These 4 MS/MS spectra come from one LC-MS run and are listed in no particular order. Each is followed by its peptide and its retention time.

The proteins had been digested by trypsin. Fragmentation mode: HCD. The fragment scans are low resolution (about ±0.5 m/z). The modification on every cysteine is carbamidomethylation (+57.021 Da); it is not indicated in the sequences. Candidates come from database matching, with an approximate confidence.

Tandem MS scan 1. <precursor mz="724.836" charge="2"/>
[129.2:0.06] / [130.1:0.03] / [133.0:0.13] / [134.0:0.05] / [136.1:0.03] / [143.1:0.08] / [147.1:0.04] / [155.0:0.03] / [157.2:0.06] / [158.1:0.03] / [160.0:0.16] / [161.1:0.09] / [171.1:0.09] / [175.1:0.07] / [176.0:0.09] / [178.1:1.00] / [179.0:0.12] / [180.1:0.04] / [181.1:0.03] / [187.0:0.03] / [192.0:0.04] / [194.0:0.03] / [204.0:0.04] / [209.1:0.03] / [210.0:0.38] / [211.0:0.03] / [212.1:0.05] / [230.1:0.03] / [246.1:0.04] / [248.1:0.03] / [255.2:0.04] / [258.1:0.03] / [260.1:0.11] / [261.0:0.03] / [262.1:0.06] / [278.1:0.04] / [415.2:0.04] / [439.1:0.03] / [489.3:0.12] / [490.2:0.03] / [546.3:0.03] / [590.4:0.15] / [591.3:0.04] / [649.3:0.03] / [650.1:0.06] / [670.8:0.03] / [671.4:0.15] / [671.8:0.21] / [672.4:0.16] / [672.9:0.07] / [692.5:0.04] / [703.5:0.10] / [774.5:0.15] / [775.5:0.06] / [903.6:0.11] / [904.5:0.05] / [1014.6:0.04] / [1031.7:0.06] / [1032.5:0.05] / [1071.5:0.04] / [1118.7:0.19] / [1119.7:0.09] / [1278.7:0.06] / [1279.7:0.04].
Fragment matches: 175.1 [y1 +R]; 489.3 [y4 +GPC]; 590.4 [y5 +T]; 703.5 [y6 +L]; 774.5 [y7 +A]; 903.6 [y8 +E]; 1031.7 [y9 +Q]; 1118.7 [y10 +S]; 1278.7 [y11 +C]; 171.1 [b2 +AV]; 546.3 [b5 +CSQ]; 157.2 [y1-H2O]; 415.2 [y3-NH3]; 1014.6 [y9-NH3]; 143.1 [a2]; 490.2 [y4+i]; 591.3 [y5+i]; 775.5 [y7+i]; 904.5 [y8+i]; 1032.5 [y9+i]; 1119.7 [y10+i]; 1279.7 [y11+i]
Assignment: AVCSQEALTGPCR (prob. 99%)
Elution time: 33.0 minutes

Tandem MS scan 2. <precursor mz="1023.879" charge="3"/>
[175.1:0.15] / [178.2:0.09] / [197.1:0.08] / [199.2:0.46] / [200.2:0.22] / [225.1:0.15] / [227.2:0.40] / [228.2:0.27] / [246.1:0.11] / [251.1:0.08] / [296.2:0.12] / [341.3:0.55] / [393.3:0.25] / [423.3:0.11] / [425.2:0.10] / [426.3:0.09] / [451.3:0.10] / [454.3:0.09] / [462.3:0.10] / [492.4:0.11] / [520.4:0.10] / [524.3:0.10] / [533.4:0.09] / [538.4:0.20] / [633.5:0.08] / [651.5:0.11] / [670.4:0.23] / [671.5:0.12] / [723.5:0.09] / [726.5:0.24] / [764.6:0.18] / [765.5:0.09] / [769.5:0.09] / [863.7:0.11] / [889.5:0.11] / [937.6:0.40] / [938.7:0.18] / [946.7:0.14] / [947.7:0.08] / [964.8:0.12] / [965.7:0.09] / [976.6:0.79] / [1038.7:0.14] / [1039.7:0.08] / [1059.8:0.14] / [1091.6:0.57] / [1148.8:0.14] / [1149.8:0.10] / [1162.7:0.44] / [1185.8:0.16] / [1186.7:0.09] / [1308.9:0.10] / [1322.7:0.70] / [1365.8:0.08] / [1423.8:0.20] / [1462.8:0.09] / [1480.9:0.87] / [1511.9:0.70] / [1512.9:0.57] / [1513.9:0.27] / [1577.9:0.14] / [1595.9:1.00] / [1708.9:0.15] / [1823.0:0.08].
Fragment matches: 462.3 [y4]; 533.4 [y5 +A]; 670.4 [y6 +H]; 769.5 [y7 +V]; 937.6 [y9 +PA]; 1038.7 [y10 +T]; 1185.8 [y11 +F]; 1511.9 [y14 +PND]; 227.2 [b2 +LL]; 451.3 [b4 +SH]; 538.4 [b5 +S]; 651.5 [b6 +L]; 764.6 [b7 +L]; 863.7 [b8 +V]; 964.8 [b9 +T]; 1148.8 [b11 +LA]; 1308.9 [b12 +C]; 723.5 [b13^2 +H]; 296.2 [b3-H2O]; 633.5 [b6-H2O]; 946.7 [b9-H2O]; 1059.8 [b10-H2O]; 199.2 [a2]; 423.3 [a4 or b8-H2O^2]; 671.5 [y6+i]; 765.5 [b7+i]; 938.7 [y9+i]; 947.7 [b9-H2O+i]; 965.7 [b9+i]; 1039.7 [y10+i]; 1149.8 [b11+i]; 1186.7 [y11+i]; 1512.9 [y14+i]
Assignment: LLSHSLLVTLACHLPNDFTPAVHASLDK (prob. 99%)
Elution time: 88.1 minutes

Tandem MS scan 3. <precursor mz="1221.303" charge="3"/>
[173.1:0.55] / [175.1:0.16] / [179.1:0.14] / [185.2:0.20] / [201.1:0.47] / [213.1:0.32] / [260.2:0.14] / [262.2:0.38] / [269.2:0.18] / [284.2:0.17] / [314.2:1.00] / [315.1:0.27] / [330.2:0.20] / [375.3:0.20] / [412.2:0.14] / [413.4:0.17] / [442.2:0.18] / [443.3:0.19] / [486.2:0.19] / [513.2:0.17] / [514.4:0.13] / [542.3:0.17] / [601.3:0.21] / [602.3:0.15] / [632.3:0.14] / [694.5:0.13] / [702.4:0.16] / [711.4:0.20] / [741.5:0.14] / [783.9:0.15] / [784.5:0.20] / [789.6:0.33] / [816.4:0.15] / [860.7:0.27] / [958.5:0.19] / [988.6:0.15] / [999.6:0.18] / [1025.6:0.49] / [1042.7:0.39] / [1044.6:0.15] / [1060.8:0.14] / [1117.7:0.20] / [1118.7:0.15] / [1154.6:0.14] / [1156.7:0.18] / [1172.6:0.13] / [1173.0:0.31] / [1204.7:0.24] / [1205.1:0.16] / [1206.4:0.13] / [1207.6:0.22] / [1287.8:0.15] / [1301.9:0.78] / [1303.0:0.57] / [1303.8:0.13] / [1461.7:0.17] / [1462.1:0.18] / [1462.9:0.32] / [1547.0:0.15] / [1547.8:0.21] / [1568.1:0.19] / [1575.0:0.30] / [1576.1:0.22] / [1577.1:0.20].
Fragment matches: 260.2 [y2 +LK]; 702.4 [y6]; 789.6 [y7 +S]; 860.7 [y8 +A]; 1060.8 [y10 +AE]; 1117.7 [y11 +G]; 1204.7 [y12 +S]; 1461.7 [y14 +CP]; 1575.0 [y15 +L]; 201.1 [b2 +SL]; 314.2 [b3 +L]; 413.4 [b4 +V]; 542.3 [b5 +E]; 783.9 [b14^2]; 1044.6 [b18^2]; 1042.7 [y10-H2O]; 173.1 [a2]; 1301.9 [y13 or b23^2]; 1118.7 [y11+i]; 1576.1 [y15+i]
Assignment: SLLVEPEGLEKEEIFNFLLCPSGAEASESLLLK (prob. 99%)
Elution time: 106.7 minutes

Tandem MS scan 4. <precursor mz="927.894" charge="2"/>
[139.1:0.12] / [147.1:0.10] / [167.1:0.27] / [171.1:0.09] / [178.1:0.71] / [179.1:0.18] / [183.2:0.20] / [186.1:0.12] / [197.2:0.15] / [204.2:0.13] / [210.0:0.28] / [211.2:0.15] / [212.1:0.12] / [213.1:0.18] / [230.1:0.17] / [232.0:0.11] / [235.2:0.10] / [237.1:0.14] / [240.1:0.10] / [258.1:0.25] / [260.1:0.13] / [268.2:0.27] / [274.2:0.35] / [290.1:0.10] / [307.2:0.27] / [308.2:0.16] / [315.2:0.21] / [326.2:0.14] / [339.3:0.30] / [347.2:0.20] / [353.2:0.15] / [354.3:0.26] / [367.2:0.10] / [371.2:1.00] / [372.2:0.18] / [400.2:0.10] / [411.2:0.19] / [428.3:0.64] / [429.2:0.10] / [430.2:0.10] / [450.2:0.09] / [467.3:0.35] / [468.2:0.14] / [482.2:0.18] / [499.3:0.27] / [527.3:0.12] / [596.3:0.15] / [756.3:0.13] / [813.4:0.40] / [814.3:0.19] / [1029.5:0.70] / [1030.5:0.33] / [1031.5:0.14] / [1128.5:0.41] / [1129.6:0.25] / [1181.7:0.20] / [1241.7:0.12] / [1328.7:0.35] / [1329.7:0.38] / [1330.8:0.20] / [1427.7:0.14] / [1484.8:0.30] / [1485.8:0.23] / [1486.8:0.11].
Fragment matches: 147.1 [y1 +K]; 307.2 [y2 +C]; 467.3 [y3 +C]; 596.3 [y4 +E]; 756.3 [y5 +C]; 813.4 [y6 +G]; 1029.5 [y8 +TD]; 1128.5 [y9 +V]; 1328.7 [y11 +SL]; 1427.7 [y12 +V]; 1484.8 [y13 +G]; 258.1 [b2 +CP]; 371.2 [b3 +L]; 428.3 [b4 +G]; 527.3 [b5 +V]; 290.1 [y2-NH3]; 450.2 [y3-NH3]; 240.1 [b2-H2O]; 353.2 [b3-H2O]; 230.1 [a2]; 400.2 [a4]; 499.3 [a5]; 1241.7 [y10 or b12-H2O]; 372.2 [b3+i]; 429.2 [b4+i]; 468.2 [y3+i]; 814.3 [y6+i]; 1030.5 [y8+i]; 1129.6 [y9+i]; 1485.8 [y13+i]
Assignment: CPLGVSLVTDGCECCK (prob. 99%)
Elution time: 58.7 minutes